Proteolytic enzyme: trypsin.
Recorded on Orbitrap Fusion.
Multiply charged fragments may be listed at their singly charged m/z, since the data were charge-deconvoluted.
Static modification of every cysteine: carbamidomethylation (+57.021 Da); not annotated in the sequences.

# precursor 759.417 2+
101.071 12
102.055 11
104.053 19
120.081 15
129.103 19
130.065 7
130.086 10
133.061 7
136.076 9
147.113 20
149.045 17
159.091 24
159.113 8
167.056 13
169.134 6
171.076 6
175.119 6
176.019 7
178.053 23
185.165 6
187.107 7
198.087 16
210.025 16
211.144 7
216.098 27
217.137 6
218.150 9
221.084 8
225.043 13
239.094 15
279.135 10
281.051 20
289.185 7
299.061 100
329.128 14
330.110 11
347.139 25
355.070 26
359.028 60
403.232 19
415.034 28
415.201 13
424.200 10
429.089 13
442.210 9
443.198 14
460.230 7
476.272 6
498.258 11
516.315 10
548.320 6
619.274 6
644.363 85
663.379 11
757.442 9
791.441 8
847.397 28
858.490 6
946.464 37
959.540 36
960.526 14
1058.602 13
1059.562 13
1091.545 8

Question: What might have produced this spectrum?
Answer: QSMLVTTIPATLDK 0.99

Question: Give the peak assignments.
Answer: 644.363 -> y6; 959.540 -> y9; 216.098 -> b2; 347.139 -> b3; 147.113 -> y1; 129.103 -> y1-H2O; 104.053 -> Imm-M; 198.087 -> b2-H2O; 329.128 -> b3-H2O; 443.198 -> b4-NH3; 1058.602 -> y10; 101.071 -> a1; 498.258 -> int(PATLD); 330.110 -> b3-NH3; 130.086 -> y1-NH3; 442.210 -> b4-H2O; 757.442 -> y7; 476.272 -> y4; 858.490 -> y8